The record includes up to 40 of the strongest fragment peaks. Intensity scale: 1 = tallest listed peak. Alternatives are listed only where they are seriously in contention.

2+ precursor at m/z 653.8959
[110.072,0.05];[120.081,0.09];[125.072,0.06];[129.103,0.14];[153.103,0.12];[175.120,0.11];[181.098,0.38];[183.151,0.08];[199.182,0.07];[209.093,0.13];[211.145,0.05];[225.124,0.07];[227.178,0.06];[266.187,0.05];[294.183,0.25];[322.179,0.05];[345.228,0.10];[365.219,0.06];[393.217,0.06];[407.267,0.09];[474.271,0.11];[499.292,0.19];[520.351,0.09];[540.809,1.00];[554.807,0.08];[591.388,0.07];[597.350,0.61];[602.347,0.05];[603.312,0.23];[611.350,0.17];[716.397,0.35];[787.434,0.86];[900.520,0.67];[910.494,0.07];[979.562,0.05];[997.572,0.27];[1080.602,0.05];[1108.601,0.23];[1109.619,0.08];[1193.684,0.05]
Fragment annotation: 175.120 y1, 345.228 y3, 474.271 y4, 603.312 y5, 716.397 y6, 787.434 y7, 900.520 y8, 997.572 y9, 499.292 y9²⁺, 1080.602 y10, 540.809 y10²⁺, 1193.684 y11, 597.350 y11²⁺, 227.178 b2, 407.267 b4, 520.351 b5, 591.388 b6, 979.562 y9-H2O, 199.182 a2, 153.103 internal-T[-18.0106]P-CO, 181.098 internal-T[-18.0106]P, 183.151 internal-PI-CO, 211.145 internal-PI, 294.183 internal-IT[-18.0106]P, 365.219 internal-T[-18.0106]PIA
ID: LIT[-18.0106]PIAIEEGLR [good]
Modified residues: dehydration on T3; Formula: C60H103N15O17; Monoisotopic mass: 1305.7656 Da; Intensity explained: 81%; Cleavages seen: 10 of 11; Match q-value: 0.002; Residues the ladder does not order: G10-L11

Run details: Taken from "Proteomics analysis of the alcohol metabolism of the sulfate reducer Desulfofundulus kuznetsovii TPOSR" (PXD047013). Species of origin: Desulfofundulus sp. TPOSR. The sample: strain: TPOSR (DSM 110707); genome: GCF_011393055.1; material: cells; treatment: lactate (20 mM) as electron donor; time: mid-exponential phase. Digestion protease: trypsin. The measurements used Orbitrap Exploris 480 as the mass spectrometer and HCD for fragmentation.